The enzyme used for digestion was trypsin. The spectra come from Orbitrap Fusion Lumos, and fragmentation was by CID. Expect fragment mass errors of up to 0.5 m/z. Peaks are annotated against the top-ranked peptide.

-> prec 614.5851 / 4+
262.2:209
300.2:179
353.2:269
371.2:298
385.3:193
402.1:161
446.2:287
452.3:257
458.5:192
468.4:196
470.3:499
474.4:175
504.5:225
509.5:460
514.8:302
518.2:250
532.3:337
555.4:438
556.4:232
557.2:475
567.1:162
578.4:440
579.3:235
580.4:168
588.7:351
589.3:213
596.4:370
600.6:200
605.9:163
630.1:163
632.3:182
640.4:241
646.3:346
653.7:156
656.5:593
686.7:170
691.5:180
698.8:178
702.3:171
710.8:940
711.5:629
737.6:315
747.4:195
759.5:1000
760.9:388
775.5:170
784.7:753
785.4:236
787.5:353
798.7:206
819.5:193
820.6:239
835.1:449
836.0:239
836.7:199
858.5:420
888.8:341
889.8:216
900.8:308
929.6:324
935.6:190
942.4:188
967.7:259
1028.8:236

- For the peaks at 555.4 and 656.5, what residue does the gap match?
  A residue mass of 101.0, that of threonine (T), matches the observed gap of 101.1.

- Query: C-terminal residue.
  Lysine (K)

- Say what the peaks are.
  509.5 y4 | 737.6 y6 | 935.6 y8 | 588.7 y10^2 | 653.7 y11^2 | 710.8 y12^2 | 784.7 y13^2 | 835.1 y14^2 | 557.2 y14^3 | 900.8 y15^2 | 555.4 b5 | 656.5 b6 | 787.5 b7 | 888.8 b8 | 640.4 b11^2 | 760.9 b13^2 | 820.6 y7-18 | 567.1 b10-18^2 | 468.4 y8^2 or y12-18^3 | 889.8 b8 13C

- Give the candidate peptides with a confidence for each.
  1. VKLTITMTFDELKPTLDQAYK, very strong

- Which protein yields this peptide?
  Trigger factor (tig, U1FFQ4), residues 13 to 33.